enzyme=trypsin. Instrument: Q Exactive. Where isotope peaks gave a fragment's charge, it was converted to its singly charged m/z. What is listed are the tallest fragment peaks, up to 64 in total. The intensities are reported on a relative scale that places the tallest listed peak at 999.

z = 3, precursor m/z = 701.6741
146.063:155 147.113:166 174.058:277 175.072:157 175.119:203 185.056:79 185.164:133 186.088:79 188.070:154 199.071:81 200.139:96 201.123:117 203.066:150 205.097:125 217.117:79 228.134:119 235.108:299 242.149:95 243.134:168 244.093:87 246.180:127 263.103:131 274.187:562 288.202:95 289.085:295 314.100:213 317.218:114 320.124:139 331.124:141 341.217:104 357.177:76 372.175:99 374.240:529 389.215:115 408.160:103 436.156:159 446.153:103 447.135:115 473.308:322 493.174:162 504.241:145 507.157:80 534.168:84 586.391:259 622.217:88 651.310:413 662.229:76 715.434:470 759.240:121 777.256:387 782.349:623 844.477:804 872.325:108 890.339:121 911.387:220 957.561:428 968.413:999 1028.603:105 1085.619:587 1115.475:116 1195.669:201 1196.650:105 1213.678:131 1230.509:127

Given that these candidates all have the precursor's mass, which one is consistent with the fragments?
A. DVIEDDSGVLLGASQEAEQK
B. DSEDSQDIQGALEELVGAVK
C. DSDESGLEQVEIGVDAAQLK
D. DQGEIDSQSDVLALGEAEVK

B, namely DSEDSQDIQGALEELVGAVK.

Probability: 0.99
Ion assignments: 147.113 y1 | 175.072 a2 | 185.056 b2-H2O | 186.088 QG internal | 203.066 b2 | 228.134 VGA internal | 242.149 IQ internal | 243.134 LE internal | 244.093 QD internal | 246.180 y2 | 314.100 b3-H2O | 317.218 y3 | 331.124 DSQ internal | 341.217 LVGA internal | 357.177 QDI internal | 372.175 LEE internal | 374.240 y4 | 446.153 DSQD internal | 447.135 b4 | 473.308 y5 | 534.168 b5 | 586.391 y6 | 662.229 b6 | 715.434 y7 | 759.240 b7-H2O | 777.256 b7 | 844.477 y8 | 872.325 b8-H2O | 890.339 b8 | 957.561 y9 | 1028.603 y10 | 1085.619 y11 | 1195.669 y12-H2O | 1196.650 y12-NH3 | 1213.678 y12